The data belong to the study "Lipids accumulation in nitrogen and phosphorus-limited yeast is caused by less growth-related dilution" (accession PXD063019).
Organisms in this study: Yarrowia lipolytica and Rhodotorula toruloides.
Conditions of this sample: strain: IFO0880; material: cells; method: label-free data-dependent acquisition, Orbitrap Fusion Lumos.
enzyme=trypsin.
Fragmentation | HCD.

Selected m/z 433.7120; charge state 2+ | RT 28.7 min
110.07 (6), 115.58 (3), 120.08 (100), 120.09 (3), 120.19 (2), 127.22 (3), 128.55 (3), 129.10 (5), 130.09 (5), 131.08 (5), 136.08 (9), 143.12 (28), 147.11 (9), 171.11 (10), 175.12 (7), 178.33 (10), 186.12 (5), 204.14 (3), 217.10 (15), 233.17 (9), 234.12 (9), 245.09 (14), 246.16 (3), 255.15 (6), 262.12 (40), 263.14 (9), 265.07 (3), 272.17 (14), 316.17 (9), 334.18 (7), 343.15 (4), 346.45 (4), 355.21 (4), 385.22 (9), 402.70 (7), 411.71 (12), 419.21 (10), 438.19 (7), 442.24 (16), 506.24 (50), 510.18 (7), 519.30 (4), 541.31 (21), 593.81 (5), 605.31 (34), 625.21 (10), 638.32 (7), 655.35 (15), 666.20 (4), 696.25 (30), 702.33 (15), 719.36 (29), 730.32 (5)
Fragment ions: [(120.08, "immonium F"), (506.24, "y4"), (262.12, "b2"), (605.31, "y5"), (719.36, "y6"), (541.31, "y5-CH4SO"), (442.24, "y4-CH4SO"), (655.35, "y6-CH4SO"), (702.33, "y6-NH3"), (272.17, "y2"), (245.09, "b2-NH3"), (419.21, "y3"), (234.12, "a2"), (175.12, "y1"), (255.15, "y2-NH3"), (355.21, "y3-CH4SO")]
Proposed peptides: {"FNVSM[+15.9949]PR": 0.99}
Mods: oxidation on M5
Calculated mass: 865.4116 Da
Error: -2.5 ppm
Cleavages seen: 6 of 6
Measured neutral mass: 865.409 Da